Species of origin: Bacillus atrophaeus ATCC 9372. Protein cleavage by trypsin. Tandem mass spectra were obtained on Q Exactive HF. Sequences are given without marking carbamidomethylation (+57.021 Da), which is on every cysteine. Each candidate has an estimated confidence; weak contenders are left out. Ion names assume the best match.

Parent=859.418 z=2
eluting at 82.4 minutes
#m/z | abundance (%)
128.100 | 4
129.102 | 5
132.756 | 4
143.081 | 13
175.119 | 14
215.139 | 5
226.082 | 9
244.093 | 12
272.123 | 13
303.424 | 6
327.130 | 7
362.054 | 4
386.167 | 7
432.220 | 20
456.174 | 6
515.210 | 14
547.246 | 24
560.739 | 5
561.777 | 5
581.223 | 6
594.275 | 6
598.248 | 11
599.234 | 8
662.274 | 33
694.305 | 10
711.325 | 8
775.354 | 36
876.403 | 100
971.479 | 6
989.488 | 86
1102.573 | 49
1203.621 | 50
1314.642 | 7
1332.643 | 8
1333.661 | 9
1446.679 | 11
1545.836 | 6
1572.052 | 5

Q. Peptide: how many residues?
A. Its length is 15 residues.

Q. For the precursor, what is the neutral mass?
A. Computed: 1716.821 Da. Method: (m/z − 1.00728) × 2.

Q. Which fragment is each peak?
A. 143.081: b2, 175.119: y1, 215.139: int. TL, 226.082: int. EN-H2O, 244.093: int. EN, 272.123: b3, 386.167: b4, 432.220: y3, 515.210: b5, 547.246: y4, 598.248: b6-H2O, 599.234: b6-NH3, 662.274: y5, 711.325: b7-H2O, 775.354: y6, 876.403: y7, 971.479: y8-H2O, 989.488: y8, 1102.573: y9, 1203.621: y10, 1314.642: y11-H2O

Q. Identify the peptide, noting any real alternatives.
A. AAENETLLTLDDQER
Confidence: 0.99
Other possibilities: none close

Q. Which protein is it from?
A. Phenylalanine--tRNA ligase beta subunit (pheT, A0ABM5LZQ7), residues 290 to 304.

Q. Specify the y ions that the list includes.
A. y1, y3, y4, y5, y6, y7, y8, y9 and y10.